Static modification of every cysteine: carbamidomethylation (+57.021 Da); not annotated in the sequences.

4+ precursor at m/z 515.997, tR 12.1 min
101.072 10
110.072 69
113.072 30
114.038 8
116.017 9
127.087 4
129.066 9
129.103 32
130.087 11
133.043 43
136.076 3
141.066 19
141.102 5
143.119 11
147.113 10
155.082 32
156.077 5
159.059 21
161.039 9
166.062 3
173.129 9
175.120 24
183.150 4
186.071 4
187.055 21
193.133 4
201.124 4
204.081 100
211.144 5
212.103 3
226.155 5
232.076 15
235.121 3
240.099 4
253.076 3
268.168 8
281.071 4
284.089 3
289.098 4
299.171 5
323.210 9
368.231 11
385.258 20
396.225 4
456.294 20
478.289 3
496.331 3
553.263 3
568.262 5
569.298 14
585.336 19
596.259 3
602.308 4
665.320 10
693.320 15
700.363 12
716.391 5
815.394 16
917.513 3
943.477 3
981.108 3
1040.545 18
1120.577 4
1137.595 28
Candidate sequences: {"CAPGLQCHPPKDDEAPLR": "near certain, 99%"}
PTMs: only the fixed ones | Formula: C86H137N27O28S2 | Calculated mass: 2059.9568 Da | Bonds covered: 10 of 17 | From protein: Insulin-like growth factor-binding protein 6 (IGFBP6, P24592) | Location: 78-95 | Protein's organism: Homo sapiens | Order not fixed by the main ion series: C1-A2, P3-H8, P16-L17
Labelled peaks:
101.072 10 immonium Q
110.072 69 immonium H
113.072 30 none
114.038 8 none
116.017 9 none
127.087 4 int. PG-CO
129.066 9 none
129.103 32 none
130.087 11 none
133.043 43 a1
136.076 3 none
141.066 19 none
141.102 5 none
143.119 11 none
147.113 10 none
155.082 32 int. PG
156.077 5 none
159.059 21 none
161.039 9 none
166.062 3 none
173.129 9 none
175.120 24 y1
183.150 4 int. PL-CO
186.071 4 none
187.055 21 none
193.133 4 y3++
201.124 4 none
204.081 100 a2
211.144 5 int. PL
212.103 3 none
226.155 5 int. PK
232.076 15 b2
235.121 3 int. HP
240.099 4 none
253.076 3 none
268.168 8 int. PGL
281.071 4 none
284.089 3 none
289.098 4 int. QC
299.171 5 int. GLQ
323.210 9 int. PPK
368.231 11 y3-NH3
385.258 20 y3
396.225 4 int. PGLQ
456.294 20 y4
478.289 3 none
496.331 3 none
553.263 3 int. PPKDD
568.262 5 none
569.298 14 y10++
585.336 19 y5
596.259 3 none
602.308 4 none
665.320 10 none
693.320 15 int. PGLQCH
700.363 12 y6
716.391 5 none
815.394 16 y7
917.513 3 none
943.477 3 y8
981.108 3 none
1040.545 18 y9
1120.577 4 y10-NH3
1137.595 28 y10

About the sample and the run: Source organism: Homo sapiens. Experimental condition: strain: normal human dermal fibroblasts; material: cell culture supernatant (secreted proteins); treatment: untreated control. Fragmented using HCD.